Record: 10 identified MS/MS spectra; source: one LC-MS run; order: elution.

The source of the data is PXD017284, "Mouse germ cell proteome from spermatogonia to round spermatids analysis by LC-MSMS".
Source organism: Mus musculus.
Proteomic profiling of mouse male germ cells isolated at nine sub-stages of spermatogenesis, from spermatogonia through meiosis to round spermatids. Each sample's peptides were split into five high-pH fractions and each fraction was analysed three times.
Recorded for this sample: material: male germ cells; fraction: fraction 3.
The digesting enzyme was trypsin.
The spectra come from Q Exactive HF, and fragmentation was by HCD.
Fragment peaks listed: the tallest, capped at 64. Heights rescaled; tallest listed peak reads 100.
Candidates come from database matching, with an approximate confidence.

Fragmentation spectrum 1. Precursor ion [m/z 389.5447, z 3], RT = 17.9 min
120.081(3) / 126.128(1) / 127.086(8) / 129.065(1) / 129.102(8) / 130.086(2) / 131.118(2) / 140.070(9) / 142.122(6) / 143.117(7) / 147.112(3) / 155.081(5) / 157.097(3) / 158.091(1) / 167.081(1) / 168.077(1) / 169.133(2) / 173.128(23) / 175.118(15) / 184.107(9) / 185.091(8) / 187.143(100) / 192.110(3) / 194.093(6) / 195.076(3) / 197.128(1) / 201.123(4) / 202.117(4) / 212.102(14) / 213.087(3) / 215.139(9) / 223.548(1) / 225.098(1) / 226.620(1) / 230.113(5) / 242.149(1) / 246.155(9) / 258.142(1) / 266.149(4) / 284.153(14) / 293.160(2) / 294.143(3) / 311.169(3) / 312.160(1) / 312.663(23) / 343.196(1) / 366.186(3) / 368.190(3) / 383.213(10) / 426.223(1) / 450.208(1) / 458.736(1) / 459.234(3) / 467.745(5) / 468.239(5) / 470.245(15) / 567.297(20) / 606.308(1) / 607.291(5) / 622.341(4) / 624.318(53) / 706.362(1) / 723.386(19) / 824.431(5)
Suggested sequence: TLQTVGPSHAR
P(correct): 0.99
Assigned peaks:
127.086 → int(GP-CO)
129.102 → int(VG-CO)
155.081 → int(GP)
157.097 → int(VG)
158.091 → y1-NH3
167.081 → int(PS-H2O)
173.128 → int(TV-CO)
175.118 → y1
185.091 → int(PS)
187.143 → a2
192.110 → y3 2+
197.128 → b2-H2O
201.123 → int(TV)
202.117 → int(QT-CO)
212.102 → int(QT-H2O)
215.139 → b2
225.098 → int(SH)
226.620 → y4-H2O 2+
230.113 → int(QT)
242.149 → int(LQ)
246.155 → y2
258.142 → int(TVG)
284.153 → y5 2+
312.663 → y6 2+
343.196 → b3
366.186 → y3-NH3
383.213 → y3
467.745 → y9-H2O 2+
468.239 → y9-NH3 2+
470.245 → y4
567.297 → y5
606.308 → y6-H2O
607.291 → y6-NH3
624.318 → y6
706.362 → y7-NH3
723.386 → y7
824.431 → y8

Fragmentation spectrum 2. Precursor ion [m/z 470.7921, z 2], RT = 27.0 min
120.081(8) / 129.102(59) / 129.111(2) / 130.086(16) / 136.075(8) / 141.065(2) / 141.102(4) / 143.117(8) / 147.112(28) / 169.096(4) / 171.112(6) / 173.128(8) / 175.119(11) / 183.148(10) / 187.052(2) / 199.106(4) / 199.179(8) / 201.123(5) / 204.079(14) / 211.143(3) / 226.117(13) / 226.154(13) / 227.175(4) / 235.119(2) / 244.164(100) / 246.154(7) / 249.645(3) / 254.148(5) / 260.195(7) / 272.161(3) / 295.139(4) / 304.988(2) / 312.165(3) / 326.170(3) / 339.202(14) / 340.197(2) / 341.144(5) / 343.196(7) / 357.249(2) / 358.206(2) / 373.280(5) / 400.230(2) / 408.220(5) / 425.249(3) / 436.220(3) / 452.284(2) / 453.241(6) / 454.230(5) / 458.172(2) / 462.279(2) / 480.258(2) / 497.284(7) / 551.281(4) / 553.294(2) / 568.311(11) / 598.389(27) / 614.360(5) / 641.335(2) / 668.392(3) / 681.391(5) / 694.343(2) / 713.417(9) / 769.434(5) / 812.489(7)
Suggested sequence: KVDPQLLK
P(correct): 0.99
Assigned peaks:
129.102 → y1-H2O
130.086 → y1-NH3
147.112 → y1
211.143 → b2-NH3
260.195 → y2
326.170 → b3-NH3
339.202 → int(PQL)
341.144 → int(DPQ)
343.196 → b3
373.280 → y3
452.284 → int(PQLL)
454.230 → int(DPQL)
462.279 → precursor-NH3 2+
551.281 → b5-NH3
568.311 → b5
598.389 → y5
681.391 → b6
713.417 → y6
812.489 → y7

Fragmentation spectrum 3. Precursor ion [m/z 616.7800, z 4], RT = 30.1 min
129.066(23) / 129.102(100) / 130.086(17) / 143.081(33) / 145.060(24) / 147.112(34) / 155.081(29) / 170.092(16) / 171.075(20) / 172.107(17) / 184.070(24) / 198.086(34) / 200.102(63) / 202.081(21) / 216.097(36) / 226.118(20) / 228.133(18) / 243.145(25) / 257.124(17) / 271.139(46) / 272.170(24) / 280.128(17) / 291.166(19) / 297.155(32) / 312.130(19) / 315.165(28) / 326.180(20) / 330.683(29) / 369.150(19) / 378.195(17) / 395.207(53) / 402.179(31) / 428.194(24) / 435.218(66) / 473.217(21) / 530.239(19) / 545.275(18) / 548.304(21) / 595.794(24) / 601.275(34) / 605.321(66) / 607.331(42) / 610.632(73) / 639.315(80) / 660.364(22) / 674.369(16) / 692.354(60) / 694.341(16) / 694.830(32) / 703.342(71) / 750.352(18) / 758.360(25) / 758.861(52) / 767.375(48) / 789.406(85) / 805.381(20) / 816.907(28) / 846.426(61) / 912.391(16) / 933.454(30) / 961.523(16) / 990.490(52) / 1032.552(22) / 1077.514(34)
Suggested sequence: AAGAMAGAAGGSGAGGSGGASGSGPSGLGSGSK
P(correct): 0.99
Assigned peaks:
129.066 → int(AG)
129.102 → y1-H2O
130.086 → y1-NH3
143.081 → b2
145.060 → int(GS)
147.112 → y1
155.081 → int(GP)
172.107 → a3
184.070 → int(GGS-H2O)
198.086 → int(SGA-H2O)
200.102 → b3
202.081 → int(GGS)
216.097 → int(SGA)
228.133 → int(GLG)
243.145 → a4
257.124 → int(GAAG)
271.139 → b4
291.166 → y3
315.165 → int(SGLG)
378.195 → y4
395.207 → y9 2+
402.179 → b5
435.218 → y5
473.217 → b6
530.239 → b7
548.304 → y6
601.275 → b8
605.321 → y7
692.354 → y8
789.406 → y9
846.426 → y10
912.391 → b13-H2O
933.454 → y11
990.490 → y12
1077.514 → y13

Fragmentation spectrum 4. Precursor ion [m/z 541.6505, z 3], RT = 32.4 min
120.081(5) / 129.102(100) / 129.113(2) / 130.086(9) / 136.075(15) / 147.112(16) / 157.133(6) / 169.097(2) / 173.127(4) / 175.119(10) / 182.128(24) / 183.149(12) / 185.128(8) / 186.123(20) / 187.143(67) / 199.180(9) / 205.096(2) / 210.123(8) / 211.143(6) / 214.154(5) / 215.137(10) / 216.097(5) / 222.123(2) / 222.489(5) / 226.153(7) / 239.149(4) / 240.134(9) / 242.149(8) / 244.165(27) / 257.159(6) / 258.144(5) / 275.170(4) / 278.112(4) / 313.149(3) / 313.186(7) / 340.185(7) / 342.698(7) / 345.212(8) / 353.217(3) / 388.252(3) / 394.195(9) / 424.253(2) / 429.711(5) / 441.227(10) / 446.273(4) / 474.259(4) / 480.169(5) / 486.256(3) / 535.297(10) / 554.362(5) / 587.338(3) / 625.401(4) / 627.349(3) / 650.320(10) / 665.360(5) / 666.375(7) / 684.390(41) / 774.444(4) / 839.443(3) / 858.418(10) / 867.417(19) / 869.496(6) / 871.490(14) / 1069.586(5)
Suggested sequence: KQLALAEGKPIETPK
P(correct): 0.99
Assigned peaks:
120.081 → b2-H2O 2+
129.102 → y1-H2O
130.086 → y1-NH3
147.112 → y1
226.153 → y2-H2O
239.149 → b2-H2O
240.134 → b2-NH3
244.165 → y2
257.159 → b2
313.186 → int(QLA)
340.185 → int(PIE)
342.698 → y6 2+
345.212 → y3
353.217 → b3-NH3
424.253 → b4-NH3
474.259 → y4
535.297 → y10 2+
554.362 → b5
587.338 → y5
625.401 → b6
666.375 → y6-H2O
684.390 → y6
1069.586 → y10

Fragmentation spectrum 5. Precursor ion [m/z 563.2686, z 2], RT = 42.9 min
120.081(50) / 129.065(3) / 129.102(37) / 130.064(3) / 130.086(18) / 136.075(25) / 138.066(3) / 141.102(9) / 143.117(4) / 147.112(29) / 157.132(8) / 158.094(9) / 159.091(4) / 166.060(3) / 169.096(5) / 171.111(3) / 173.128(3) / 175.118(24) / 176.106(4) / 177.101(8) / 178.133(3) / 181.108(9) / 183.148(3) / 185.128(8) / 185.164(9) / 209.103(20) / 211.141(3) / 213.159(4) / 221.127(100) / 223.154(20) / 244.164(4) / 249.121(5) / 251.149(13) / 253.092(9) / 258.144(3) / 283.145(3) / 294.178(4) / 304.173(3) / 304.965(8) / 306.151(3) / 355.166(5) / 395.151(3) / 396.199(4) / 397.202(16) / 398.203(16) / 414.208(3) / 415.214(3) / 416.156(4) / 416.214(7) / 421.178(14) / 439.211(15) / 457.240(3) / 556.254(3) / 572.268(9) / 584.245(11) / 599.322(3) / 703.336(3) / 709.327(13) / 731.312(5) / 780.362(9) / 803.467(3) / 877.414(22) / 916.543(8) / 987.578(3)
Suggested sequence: TFPAHDYFK
P(correct): 0.99
Assigned peaks:
120.081 → imm. F
129.102 → y1-H2O
130.086 → y1-NH3
136.075 → imm. Y
141.102 → int(PA-CO)
147.112 → y1
169.096 → int(PA)
181.108 → int(AH-CO)
209.103 → int(AH)
221.127 → a2
249.121 → b2
253.092 → int(HD)
294.178 → y2
306.151 → int(PAH)
355.166 → y5 2+
416.156 → int(HDY)
421.178 → int(PAHD)
439.211 → y7 2+
457.240 → y3
572.268 → y4
584.245 → int(PAHDY)
709.327 → y5
731.312 → int(PAHDYF)
780.362 → y6
877.414 → y7

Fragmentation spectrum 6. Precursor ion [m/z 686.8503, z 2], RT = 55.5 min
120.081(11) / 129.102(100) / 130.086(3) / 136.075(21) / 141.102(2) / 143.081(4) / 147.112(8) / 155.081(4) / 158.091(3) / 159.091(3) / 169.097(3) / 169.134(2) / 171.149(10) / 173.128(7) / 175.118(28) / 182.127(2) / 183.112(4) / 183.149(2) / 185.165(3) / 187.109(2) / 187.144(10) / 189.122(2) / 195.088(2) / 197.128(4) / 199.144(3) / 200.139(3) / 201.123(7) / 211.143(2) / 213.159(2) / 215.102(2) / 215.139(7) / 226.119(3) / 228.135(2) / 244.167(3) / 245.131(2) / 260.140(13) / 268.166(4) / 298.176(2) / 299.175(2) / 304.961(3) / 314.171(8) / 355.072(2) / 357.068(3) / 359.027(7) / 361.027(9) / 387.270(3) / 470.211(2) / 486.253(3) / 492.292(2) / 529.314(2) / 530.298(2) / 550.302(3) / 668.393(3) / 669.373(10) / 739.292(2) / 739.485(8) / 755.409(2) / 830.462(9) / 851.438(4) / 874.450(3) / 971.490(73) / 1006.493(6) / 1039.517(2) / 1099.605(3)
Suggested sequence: AAMKPGWEDLVR
P(correct): 0.95
Assigned peaks:
143.081 → b2
158.091 → y1-NH3
159.091 → imm. W
175.118 → y1
387.270 → y3
486.253 → y8 2+
550.302 → y9 2+
874.450 → y7
971.490 → y8
1099.605 → y9

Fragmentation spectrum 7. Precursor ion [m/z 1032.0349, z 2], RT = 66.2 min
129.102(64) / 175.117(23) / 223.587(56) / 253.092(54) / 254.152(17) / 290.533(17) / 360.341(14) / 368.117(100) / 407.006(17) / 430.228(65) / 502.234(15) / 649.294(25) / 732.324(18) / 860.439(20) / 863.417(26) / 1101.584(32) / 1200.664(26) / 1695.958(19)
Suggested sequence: HDDPALTLVAGLTSNKPADK
P(correct): 0.90
Assigned peaks:
129.102 → y1-H2O
253.092 → b2
368.117 → b3
430.228 → y4
649.294 → b6
732.324 → b7-H2O
860.439 → y8
863.417 → b8
1101.584 → y11
1200.664 → y12
1695.958 → y17

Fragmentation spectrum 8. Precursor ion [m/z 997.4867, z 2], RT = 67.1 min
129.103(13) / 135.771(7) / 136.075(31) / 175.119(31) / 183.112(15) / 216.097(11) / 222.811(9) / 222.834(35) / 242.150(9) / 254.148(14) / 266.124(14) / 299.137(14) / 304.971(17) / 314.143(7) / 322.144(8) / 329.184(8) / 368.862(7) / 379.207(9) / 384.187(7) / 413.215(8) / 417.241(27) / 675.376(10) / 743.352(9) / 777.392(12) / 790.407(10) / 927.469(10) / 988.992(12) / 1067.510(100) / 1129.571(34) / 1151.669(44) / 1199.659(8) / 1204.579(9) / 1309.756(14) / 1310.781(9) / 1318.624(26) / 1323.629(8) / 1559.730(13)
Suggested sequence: ISAYGALNHPYFQDLER
P(correct): 0.90
Assigned peaks:
136.075 → imm. Y
175.119 → y1
183.112 → b2-H2O
242.150 → int(GAL)
254.148 → b3-H2O
417.241 → y3
743.352 → y12-NH3 2+
790.407 → b8
927.469 → b9
988.992 → precursor-NH3 2+
1067.510 → y8
1204.579 → y9
1318.624 → y10
1559.730 → y13

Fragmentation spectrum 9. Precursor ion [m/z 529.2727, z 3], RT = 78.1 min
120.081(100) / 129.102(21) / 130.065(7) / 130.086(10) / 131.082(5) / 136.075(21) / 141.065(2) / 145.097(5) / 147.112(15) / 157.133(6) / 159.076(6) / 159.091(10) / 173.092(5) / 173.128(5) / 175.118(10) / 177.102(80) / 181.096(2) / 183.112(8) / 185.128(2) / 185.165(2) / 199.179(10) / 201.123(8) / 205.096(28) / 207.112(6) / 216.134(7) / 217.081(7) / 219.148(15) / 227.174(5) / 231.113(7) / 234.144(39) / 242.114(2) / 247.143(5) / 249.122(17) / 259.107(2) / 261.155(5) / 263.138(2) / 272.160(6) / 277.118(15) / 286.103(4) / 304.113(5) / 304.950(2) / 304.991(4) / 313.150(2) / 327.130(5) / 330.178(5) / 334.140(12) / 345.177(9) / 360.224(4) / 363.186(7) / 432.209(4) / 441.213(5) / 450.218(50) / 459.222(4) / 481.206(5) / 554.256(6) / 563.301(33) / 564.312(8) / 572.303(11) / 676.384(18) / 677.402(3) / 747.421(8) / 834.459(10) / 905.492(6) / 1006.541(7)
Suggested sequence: GFEFVTASALISESK
P(correct): 0.99
Assigned peaks:
120.081 → imm. F
129.102 → y1-H2O
130.086 → y1-NH3
131.082 → int(AS-CO)
141.065 → int(AS-H2O)
147.112 → y1
157.133 → int(AL-CO)
159.076 → int(AS)
173.092 → y3-H2O 2+
173.128 → int(VT-CO)
177.102 → a2
183.112 → int(VT-H2O)
185.128 → int(AL)
199.179 → int(LI-CO)
201.123 → int(VT)
205.096 → b2
216.134 → y2-H2O
217.081 → int(SE)
219.148 → int(FV-CO)
227.174 → int(LI)
234.144 → y2
247.143 → int(FV)
249.122 → int(FE-CO)
259.107 → int(FE-H2O)
272.160 → int(VTA)
277.118 → int(FE)
286.103 → int(SES-H2O)
304.113 → int(SES)
334.140 → b3
345.177 → y3-H2O
363.186 → y3
432.209 → y4-H2O
450.218 → y4
481.206 → b4
563.301 → y5
676.384 → y6
747.421 → y7
834.459 → y8
905.492 → y9
1006.541 → y10

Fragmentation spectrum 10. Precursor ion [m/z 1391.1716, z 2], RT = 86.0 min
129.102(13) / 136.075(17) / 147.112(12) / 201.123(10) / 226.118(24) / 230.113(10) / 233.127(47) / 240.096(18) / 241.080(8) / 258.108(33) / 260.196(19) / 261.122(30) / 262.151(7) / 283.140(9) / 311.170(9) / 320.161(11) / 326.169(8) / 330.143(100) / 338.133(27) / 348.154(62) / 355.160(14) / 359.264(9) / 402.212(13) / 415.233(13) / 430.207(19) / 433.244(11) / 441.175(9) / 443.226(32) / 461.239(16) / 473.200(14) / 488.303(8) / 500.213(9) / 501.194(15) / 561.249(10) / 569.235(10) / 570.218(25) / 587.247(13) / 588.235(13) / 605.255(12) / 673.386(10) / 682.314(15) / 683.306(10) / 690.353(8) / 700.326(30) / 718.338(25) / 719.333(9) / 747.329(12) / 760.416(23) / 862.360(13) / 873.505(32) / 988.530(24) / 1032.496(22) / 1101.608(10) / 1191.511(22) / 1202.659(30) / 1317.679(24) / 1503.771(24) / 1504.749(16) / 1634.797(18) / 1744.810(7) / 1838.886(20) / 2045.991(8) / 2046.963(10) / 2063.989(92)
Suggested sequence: QEPYSLPQGFMWDTLDLSNAEVLK
P(correct): 0.99
Assigned peaks:
129.102 → y1-H2O
136.075 → imm. Y
147.112 → y1
201.123 → int(SL)
226.118 → int(PQ)
230.113 → a2
233.127 → int(PY-CO)
240.096 → b2-H2O
241.080 → b2-NH3
258.108 → b2
260.196 → y2
261.122 → int(PY)
283.140 → int(PQG)
330.143 → int(PYS-H2O)
338.133 → b3-NH3
348.154 → int(PYS)
355.160 → b3
359.264 → y3
430.207 → int(PQGF)
461.239 → int(PYSL)
488.303 → y4
500.213 → b4-H2O
501.194 → b4-NH3
561.249 → int(PQGFM)
587.247 → b5-H2O
588.235 → b5-NH3
605.255 → b5
673.386 → y6
700.326 → b6-H2O
718.338 → b6
747.329 → int(PQGFMW)
760.416 → y7
873.505 → y8
988.530 → y9
1032.496 → y18 2+
1101.608 → y10
1202.659 → y11
1317.679 → y12
1503.771 → y13
1634.797 → y14
1838.886 → y16
2045.991 → y18-H2O
2046.963 → y18-NH3
2063.989 → y18